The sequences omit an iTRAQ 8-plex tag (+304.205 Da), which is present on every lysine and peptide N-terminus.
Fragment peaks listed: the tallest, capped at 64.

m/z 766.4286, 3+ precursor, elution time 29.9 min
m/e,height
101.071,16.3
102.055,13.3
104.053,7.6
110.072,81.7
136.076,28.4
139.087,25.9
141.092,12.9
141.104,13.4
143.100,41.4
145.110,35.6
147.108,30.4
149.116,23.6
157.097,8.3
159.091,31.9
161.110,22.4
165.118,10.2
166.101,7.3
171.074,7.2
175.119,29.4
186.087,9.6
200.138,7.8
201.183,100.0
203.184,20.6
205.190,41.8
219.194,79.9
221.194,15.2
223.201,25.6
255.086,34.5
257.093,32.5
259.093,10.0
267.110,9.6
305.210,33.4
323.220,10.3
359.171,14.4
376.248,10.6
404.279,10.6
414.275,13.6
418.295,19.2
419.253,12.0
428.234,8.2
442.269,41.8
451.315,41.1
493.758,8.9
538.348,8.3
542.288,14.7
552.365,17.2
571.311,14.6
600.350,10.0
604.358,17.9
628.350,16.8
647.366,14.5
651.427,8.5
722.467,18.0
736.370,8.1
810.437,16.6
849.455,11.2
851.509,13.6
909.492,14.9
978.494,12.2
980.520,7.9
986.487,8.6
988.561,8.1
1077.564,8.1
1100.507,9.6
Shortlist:
1) NIDYVAESIHEAVTK [50%]
2) NIDYVAQSIHEAVTK picked at isotope +1 [40%]
Precursor neutral mass: 2296.264 Da
Fragment annotation, assuming the first:
immonium H 110.072
y1 451.315
whole tag 305.210
immonium Y 136.076
y4 722.467
y2 552.365
b4 810.437
b5 909.492
b3 647.366
y5 851.509
immonium E 102.055
b1 419.253
y3 651.427
y6 988.561
b6 980.520

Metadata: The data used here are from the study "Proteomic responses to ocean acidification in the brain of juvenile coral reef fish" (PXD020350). Sample: Acanthochromis polyacanthus. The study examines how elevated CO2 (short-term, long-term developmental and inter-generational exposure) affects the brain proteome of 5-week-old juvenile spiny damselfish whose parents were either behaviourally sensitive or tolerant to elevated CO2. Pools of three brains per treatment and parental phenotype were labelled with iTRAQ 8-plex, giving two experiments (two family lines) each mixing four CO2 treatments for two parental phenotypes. The sample: material: whole brain; time: juvenile, 5 weeks old; extract: protein, tryptic peptides, SCX fractionated; mixed channels: control and elevated CO2 (short-term, long-term, inter-generational) for sensitive and tolerant parental phenotypes. enzyme=trypsin. The instrument was Q Exactive HF.